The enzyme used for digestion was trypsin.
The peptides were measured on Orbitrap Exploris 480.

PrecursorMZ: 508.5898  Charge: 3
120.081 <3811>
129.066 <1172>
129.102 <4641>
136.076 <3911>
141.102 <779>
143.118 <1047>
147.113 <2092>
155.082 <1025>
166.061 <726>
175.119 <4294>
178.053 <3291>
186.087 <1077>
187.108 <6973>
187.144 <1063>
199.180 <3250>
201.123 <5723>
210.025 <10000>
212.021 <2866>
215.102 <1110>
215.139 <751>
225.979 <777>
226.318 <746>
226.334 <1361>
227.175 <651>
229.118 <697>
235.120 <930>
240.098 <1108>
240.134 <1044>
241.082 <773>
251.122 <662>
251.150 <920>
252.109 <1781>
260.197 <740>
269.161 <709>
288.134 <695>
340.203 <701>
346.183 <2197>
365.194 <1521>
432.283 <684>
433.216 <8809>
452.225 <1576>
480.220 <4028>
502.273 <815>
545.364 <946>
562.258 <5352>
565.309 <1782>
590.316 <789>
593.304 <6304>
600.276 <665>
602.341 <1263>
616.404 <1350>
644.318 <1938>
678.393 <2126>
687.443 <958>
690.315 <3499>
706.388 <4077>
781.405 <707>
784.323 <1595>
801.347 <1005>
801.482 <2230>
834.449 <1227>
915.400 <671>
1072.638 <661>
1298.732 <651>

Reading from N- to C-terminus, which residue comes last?
Arginine, written R.

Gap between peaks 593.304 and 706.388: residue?
The step is 113.084; leucine or isoleucine (L/I) has residue mass 113.084 and matches it.

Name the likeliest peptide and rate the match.
DLNHLLQQESGNR
Est. probability: 99%

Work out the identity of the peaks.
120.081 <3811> ?
129.066 <1172> ?
129.102 <4641> ?
136.076 <3911> ?
141.102 <779> ?
143.118 <1047> ?
147.113 <2092> ?
155.082 <1025> ?
166.061 <726> ?
175.119 <4294> y1
178.053 <3291> ?
186.087 <1077> ?
187.108 <6973> ?
187.144 <1063> ?
199.180 <3250> ?
201.123 <5723> a2
210.025 <10000> ?
212.021 <2866> ?
215.102 <1110> ?
215.139 <751> ?
225.979 <777> ?
226.318 <746> ?
226.334 <1361> ?
227.175 <651> ?
229.118 <697> b2
235.120 <930> ?
240.098 <1108> ?
240.134 <1044> ?
241.082 <773> ?
251.122 <662> ?
251.150 <920> ?
252.109 <1781> ?
260.197 <740> ?
269.161 <709> ?
288.134 <695> ?
340.203 <701> ?
346.183 <2197> y3
365.194 <1521> internal LNH
432.283 <684> ?
433.216 <8809> y4
452.225 <1576> a4
480.220 <4028> b4
502.273 <815> ?
545.364 <946> ?
562.258 <5352> y5
565.309 <1782> a5
590.316 <789> ?
593.304 <6304> b5
600.276 <665> ?
602.341 <1263> ?
616.404 <1350> ?
644.318 <1938> ?
678.393 <2126> a6
687.443 <958> ?
690.315 <3499> y6
706.388 <4077> b6
781.405 <707> ?
784.323 <1595> ?
801.347 <1005> y7-NH3
801.482 <2230> ?
834.449 <1227> b7
915.400 <671> ?
1072.638 <661> ?
1298.732 <651> ?

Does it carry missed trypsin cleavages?
No, none.